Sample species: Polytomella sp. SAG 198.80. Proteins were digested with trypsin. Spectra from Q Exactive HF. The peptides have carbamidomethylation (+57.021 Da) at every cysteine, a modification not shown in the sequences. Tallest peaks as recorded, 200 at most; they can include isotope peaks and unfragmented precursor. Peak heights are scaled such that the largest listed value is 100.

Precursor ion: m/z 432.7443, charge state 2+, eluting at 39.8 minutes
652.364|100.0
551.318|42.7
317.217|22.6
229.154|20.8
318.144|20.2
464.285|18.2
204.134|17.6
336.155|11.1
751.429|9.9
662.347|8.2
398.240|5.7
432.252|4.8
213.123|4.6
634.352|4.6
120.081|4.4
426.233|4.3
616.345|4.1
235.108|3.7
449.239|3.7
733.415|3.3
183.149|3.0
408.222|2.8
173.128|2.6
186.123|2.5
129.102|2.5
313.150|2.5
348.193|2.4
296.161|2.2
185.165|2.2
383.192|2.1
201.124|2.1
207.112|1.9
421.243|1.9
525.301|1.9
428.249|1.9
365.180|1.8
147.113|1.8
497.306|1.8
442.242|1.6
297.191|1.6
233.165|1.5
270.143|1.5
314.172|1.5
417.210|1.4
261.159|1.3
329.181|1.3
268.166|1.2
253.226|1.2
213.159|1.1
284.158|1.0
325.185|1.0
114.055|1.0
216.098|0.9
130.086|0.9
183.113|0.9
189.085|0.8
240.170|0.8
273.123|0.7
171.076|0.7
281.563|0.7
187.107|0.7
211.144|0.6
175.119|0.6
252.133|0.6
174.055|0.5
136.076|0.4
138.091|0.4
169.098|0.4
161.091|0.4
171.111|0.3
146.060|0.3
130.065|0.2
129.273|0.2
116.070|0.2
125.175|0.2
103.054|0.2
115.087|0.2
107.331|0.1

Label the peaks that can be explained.
147.113 y1, 204.134 y2, 317.217 y3, 464.285 y4, 551.318 y5, 652.364 y6, 751.429 y7, 114.055 b1, 213.123 b2, 314.172 b3, 129.102 y1-H2O, 130.086 y1-NH3, 186.123 y2-H2O, 187.107 y2-NH3, 634.352 y6-H2O, 296.161 b3-H2O, 383.192 b4-H2O, 161.091 int(TS-CO), 171.076 int(TS-H2O), 171.111 int(LG), 173.128 int(VT-CO), 183.113 int(VT-H2O), 189.085 int(TS), 201.124 int(VT), 207.112 int(SF-CO), 233.165 int(FL-CO), 235.108 int(SF), 261.159 int(FL), 318.144 int(TSF-H2O), 336.155 int(TSF), 348.193 int(SFL), 449.239 int(TSFL), 120.081 immonium F

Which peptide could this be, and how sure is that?
[Acetyl]-AVTSFLGK, 0.99

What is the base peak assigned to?
The ion observed at m/z 652.364 is y6. It represents the last 6 residues (TSFLGK), charge 1+.

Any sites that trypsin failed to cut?
Zero.

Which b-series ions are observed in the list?
b1, b2 and b3.

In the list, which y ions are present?
y1, y2, y3, y4, y5, y6 and y7.